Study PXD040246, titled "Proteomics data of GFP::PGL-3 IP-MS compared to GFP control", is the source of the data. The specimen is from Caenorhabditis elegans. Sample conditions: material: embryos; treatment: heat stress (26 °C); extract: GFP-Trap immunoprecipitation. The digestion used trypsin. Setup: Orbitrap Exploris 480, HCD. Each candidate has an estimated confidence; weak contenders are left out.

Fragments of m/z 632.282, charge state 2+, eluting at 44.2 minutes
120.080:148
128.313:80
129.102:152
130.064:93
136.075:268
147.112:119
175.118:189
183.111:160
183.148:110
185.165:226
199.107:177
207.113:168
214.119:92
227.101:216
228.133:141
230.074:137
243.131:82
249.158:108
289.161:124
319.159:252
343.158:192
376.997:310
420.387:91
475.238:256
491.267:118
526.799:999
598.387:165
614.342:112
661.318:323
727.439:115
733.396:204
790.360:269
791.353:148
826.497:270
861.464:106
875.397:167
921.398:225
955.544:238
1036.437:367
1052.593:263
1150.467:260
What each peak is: 175.118 y_1+ +R, 289.161 y_2+ +N, 475.238 y_3+ +W, 661.318 y_4+ +W, 790.360 y_5+ +E, 921.398 y_6+ +M, 1150.467 y_8+ +ND, 228.133 b_2+ +IN, 343.158 b_3+ +D
Peptide: INDMEWWNR (prob. 99%)
Formula: C56H78N16O16S; Theoretical neutral mass: 1262.5502 Da; Intensity explained: 24%; Cleavages seen: 8 of 8; Source protein: Nuclear migration protein nudC (nud-1, G5EE74); Species: Caenorhabditis elegans; Precursor neutral mass: 1262.549 Da; Residues whose order the peaks leave open: none